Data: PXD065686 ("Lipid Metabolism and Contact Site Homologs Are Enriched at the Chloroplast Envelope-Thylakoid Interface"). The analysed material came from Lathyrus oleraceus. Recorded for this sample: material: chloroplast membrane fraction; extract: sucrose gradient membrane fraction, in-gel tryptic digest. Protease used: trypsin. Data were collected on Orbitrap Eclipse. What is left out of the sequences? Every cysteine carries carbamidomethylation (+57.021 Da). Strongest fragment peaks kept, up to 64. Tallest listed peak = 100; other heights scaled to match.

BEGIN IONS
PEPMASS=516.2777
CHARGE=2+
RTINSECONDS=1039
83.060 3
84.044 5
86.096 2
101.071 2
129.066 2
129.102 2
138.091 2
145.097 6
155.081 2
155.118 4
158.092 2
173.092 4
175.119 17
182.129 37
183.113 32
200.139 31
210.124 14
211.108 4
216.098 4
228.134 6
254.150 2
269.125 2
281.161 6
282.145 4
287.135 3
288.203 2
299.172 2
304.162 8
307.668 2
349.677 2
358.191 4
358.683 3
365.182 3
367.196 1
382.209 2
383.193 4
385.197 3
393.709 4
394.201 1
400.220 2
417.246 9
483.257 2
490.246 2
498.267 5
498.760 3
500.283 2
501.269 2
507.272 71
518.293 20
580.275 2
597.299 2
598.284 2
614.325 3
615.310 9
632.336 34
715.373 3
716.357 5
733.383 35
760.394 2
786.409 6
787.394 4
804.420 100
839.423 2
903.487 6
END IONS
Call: QVATNTLER - 0.99
PTMs: none; Formula: C42H74N14O16; Calculated mass: 1030.5407 Da; Matched intensity: 80%; Cleavages seen: 8 of 8; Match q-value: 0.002; Precursor neutral mass: 1030.541 Da; Residues whose order the peaks leave open: none
Fragment ions: imm E-H2O = 84.044, imm L/I = 86.096, a1+ = 101.071, AT-CO internal = 145.097, AT-H2O internal = 155.081, y1-NH3+ = 158.092, AT internal = 173.092, y1+ = 175.119, a2+ = 200.139, b2-H2O+ = 210.124, b2-NH3+ = 211.108, TN internal = 216.098, b2+ = 228.134, b3-H2O+ = 281.161, b3-NH3+ = 282.145, y2-NH3+ = 287.135, b3+ = 299.172, y2+ = 304.162, y5-H2O++ = 307.668, y6-H2O++ = 358.191, y6-NH3++ = 358.683, y6++ = 367.196, b4-H2O+ = 382.209, b4-NH3+ = 383.193, y7-H2O++ = 393.709, y7-NH3++ = 394.201, b4+ = 400.220, y3+ = 417.246, y4-H2O+ = 500.283, y4-NH3+ = 501.269, precursor-H2O++ = 507.272, y4+ = 518.293, b6-H2O+ = 597.299, b6-NH3+ = 598.284, y5-H2O+ = 614.325, b6+ = 615.310, y5+ = 632.336, y6-H2O+ = 715.373, y6-NH3+ = 716.357, y6+ = 733.383, y7-H2O+ = 786.409, y7-NH3+ = 787.394, y7+ = 804.420, b8-H2O+ = 839.423, y8+ = 903.487